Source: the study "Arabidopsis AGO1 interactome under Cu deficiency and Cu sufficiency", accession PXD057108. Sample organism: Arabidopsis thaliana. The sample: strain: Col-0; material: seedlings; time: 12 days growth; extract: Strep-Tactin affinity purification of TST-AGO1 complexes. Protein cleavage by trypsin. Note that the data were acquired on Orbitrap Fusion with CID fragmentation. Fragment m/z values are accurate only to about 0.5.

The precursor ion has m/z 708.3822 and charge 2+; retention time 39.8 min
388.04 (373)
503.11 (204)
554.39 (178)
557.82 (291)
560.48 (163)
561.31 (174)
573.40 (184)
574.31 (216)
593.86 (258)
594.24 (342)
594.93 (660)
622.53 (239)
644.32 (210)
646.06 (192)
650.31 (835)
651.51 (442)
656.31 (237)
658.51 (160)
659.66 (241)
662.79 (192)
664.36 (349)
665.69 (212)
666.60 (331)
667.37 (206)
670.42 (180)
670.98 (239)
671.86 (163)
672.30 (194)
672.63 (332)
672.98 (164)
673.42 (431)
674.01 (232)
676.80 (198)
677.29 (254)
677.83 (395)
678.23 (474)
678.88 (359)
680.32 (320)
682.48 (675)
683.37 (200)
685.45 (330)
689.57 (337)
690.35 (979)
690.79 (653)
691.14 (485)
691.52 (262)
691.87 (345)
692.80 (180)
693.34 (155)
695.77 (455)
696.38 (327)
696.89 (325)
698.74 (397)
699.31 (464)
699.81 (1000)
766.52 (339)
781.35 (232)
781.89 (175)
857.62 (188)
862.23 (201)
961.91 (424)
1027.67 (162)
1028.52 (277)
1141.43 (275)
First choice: KALQLPDYPDQK
ID confidence: high
Modifications: none
Mass error: +3.0 ppm
Matched intensity: 12%
Backbone bonds with an ion: 2 of 11
Measured neutral mass: 1414.750 Da
Order not shown by the fragments: K1-L5, P6-D7, Y8-K12
Explained peaks:
699.81,p-H2O(2+)
650.31,y5
766.52,b7
862.23,y7
554.39,b5